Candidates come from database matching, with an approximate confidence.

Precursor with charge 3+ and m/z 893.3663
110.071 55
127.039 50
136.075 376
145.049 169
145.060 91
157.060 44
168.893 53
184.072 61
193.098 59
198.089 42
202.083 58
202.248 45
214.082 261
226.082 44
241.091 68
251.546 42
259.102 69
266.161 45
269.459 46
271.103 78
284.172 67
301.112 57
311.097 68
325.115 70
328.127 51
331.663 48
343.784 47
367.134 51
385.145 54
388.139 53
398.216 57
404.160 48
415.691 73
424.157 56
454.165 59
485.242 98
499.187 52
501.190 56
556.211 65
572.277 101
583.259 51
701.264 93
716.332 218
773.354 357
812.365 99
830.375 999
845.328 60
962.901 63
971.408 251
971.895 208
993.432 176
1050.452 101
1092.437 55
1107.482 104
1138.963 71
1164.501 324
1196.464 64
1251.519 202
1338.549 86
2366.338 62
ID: GSSGGGGGGYGGGSSGGGSSSGGGYGGGSSSGGHK
Confidence in the match: 0.90
PTMs: none | Theoretical neutral mass: 2677.0621 Da | Error: +5.6 ppm | Explained intensity: 72% | Backbone bonds with an ion: 16 of 34 | From protein: Keratin, type I cytoskeletal 10 (KRT10, P13645) | Protein's organism: Homo sapiens
Fragment ions: y2 284.172, y4 398.216, y5 485.242, y6 572.277, y8 716.332, y9 773.354, y10 830.375, y10++ 415.691, y11 993.432, y12 1050.452, y13 1107.482, y14 1164.501, y15 1251.519, y16 1338.549, y25++ 971.408, b2 145.060, b17 1196.464, y2-H2O 266.161, y10-H2O 812.365, y25-NH3++ 962.901, b3-H2O 214.082, b4-H2O 271.103, b5-H2O 328.127, b6-H2O 385.145, b8-H2O 499.187, b9-H2O 556.211, internal SGG-H2O 184.072, internal SGG 202.083, internal SGGG 259.102, immonium H 110.071, immonium Y 136.075

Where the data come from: Organism of origin: Homo sapiens. Sample details: material: breast tumour tissue (FFPE) spiked with super-SILAC mix. The technique used to fragment the peptides was HCD.